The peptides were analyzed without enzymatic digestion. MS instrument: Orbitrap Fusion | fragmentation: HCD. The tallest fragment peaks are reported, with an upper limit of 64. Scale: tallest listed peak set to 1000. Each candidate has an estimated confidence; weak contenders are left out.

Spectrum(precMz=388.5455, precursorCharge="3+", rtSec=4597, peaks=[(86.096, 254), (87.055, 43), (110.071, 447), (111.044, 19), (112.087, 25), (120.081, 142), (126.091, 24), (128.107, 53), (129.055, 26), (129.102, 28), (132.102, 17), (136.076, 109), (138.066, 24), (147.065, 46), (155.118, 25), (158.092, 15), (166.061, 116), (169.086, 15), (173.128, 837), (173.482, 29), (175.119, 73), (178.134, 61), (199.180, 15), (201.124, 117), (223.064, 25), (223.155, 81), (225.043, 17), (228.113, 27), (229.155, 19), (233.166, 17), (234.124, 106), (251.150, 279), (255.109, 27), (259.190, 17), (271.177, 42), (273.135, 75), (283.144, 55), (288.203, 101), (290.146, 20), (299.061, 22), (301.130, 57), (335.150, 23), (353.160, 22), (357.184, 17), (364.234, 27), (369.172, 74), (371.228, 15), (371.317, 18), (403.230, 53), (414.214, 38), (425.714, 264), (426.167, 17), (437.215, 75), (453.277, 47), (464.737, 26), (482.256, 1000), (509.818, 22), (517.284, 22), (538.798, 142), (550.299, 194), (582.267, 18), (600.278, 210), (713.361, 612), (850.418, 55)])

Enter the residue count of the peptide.
It has 9 residues.

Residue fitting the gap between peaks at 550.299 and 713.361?
Measured gap 163.062 versus residue mass 163.063: a match to tyrosine (Y).

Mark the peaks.
ion	m/z
immonium L/I	86.096
immonium H	110.071
immonium R-NH3	112.087
immonium F	120.081
y1	132.102
immonium Y	136.076
a2	173.128
b2	201.124
internal LH-CO	223.155
internal LH	251.150
y2-NH3	271.177
internal HY-CO	273.135
y2	288.203
internal HY	301.130
y5²⁺	357.184
internal LLH	364.234
y3	403.230
internal LHY	414.214
y6²⁺	425.714
internal YFD	426.167
y7²⁺	482.256
y8²⁺	538.798
y4	550.299
internal YFDR	582.267
y5	713.361
y6	850.418

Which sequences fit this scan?
SLLHYFDRL [99%]

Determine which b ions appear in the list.
b2.

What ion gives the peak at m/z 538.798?
It is y8²⁺ at m/z 538.798: the last 8 residues (LLHYFDRL), charge 2+.

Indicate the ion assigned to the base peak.
The peak at m/z 482.256 comes from y7²⁺, that is, the last 7 residues (LHYFDRL), charge 2+.